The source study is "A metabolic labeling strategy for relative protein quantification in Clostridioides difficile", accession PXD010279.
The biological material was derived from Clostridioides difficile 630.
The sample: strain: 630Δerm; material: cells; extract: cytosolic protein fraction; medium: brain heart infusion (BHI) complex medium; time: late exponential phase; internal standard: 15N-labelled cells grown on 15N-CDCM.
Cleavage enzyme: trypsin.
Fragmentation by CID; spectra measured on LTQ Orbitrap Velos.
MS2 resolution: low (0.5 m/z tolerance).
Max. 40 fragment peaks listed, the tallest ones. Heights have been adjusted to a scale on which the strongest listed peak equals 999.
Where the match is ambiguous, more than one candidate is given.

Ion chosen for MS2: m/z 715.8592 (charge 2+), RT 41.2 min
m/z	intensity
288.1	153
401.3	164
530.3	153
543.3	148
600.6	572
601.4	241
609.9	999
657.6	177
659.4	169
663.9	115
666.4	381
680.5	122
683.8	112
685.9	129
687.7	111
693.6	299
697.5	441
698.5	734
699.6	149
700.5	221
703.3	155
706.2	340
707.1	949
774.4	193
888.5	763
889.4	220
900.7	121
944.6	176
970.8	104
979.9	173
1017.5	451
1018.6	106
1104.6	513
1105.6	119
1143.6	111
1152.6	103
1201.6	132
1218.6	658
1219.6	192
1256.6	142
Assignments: y2 (288.1), y3 (401.3), y4 (530.3), b5 (543.3), y10²⁺ (609.9), y5 (659.4), y11²⁺ (666.4), precursor-H2O²⁺ (707.1), y6 (774.4), y7 (888.5), y7 iso1 (889.4), y8 (1017.5), y8 iso1 (1018.6), y9 (1104.6), y9 iso1 (1105.6), b10 (1143.6), y10-NH3 (1201.6), y10 (1218.6), y10 iso1 (1219.6), b11 (1256.6)
Candidate: VLNSENDEEILR
Match probability: 99%
Modifications: none; Calculated monoisotopic mass: 1429.7049 Da; Precursor mass error: -0.7 ppm; Matched intensity: 59%; Cleavages seen: 11 of 11; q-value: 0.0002; Species: Clostridioides difficile; Measured neutral mass: 1429.704 Da; Residues the ladder does not order: none